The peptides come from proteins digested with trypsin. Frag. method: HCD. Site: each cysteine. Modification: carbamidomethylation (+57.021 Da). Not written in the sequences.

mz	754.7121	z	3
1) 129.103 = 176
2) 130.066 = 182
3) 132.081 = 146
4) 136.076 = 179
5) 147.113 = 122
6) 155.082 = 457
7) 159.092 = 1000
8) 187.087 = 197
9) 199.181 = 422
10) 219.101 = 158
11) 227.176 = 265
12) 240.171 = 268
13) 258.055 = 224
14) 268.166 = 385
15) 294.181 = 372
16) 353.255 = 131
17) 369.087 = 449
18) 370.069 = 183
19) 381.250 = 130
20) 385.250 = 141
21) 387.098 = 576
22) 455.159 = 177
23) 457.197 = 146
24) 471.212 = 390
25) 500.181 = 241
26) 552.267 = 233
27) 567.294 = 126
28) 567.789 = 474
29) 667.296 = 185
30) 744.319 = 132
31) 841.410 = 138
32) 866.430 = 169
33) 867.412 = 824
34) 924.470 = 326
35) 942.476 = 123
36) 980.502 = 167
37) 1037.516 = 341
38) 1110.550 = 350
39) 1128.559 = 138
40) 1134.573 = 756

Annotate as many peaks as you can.
147.113 y1 +K, 294.181 y2 +F, 552.267 y4 +EE, 667.296 y5 +N(+0.98), 867.412 y7 +LS, 980.502 y8 +I, 1037.516 y9 +G, 1134.573 y10 +P, 567.789 y10++, 227.176 b2 +IL, 385.250 b4 +GT, 942.476 b9, 1128.559 b10 +W, 129.103 y1-H2O, 924.470 b9-H2O, 1110.550 b10-H2O, 199.181 a2, 155.082 internal-PG, 268.166 internal-PGI, 381.250 internal-PGIL, 457.197 internal-PTEE, 744.319 internal-PTEETW, 159.092 W immonium

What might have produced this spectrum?
ILGTPTEETWPGILSN(+0.98)EEFK
Match confidence: confident, 99%

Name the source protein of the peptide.
Cyclin-dependent kinase 16 (CDK16, Q00536), residues 377 to 396.

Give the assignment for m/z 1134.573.
At m/z 1134.573: y10, corresponding to the last 10 residues (PGILSNEEFK), charge 1+.